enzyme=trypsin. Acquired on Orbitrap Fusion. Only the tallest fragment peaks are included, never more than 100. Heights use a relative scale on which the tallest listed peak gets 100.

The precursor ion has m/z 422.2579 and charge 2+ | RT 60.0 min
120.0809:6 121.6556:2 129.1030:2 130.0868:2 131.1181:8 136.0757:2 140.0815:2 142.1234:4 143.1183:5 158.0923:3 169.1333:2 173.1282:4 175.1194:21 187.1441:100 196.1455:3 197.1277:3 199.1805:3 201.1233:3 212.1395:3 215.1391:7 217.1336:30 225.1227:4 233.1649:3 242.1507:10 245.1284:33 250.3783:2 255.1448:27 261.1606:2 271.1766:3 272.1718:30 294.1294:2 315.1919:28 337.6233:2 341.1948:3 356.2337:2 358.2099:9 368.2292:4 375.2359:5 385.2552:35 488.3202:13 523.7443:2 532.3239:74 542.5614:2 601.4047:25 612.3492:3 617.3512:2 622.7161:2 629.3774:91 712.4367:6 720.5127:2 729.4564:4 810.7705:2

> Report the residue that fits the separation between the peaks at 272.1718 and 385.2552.
Gap of 113.0834 observed, consistent with residue mass 113.0841 for leucine or isoleucine (L/I).

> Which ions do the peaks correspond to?
* 175.1194 = y1 +R
* 272.1718 = y2 +P
* 385.2552 = y3 +I
* 532.3239 = y4 +F
* 629.3774 = y5 +P
* 315.1919 = y5 2+
* 215.1391 = b2 +TL
* 158.0923 = y1-NH3
* 255.1448 = y2-NH3
* 368.2292 = y3-NH3
* 612.3492 = y5-NH3
* 197.1277 = b2-H2O
* 187.1441 = a2
* 217.1336 = int PF-CO
* 233.1649 = int FI-CO
* 245.1284 = int PF
* 261.1606 = int FI
* 358.2099 = int LPF
* 120.0809 = imm F

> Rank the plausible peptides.
TLPFIPR 99%

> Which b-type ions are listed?
b2.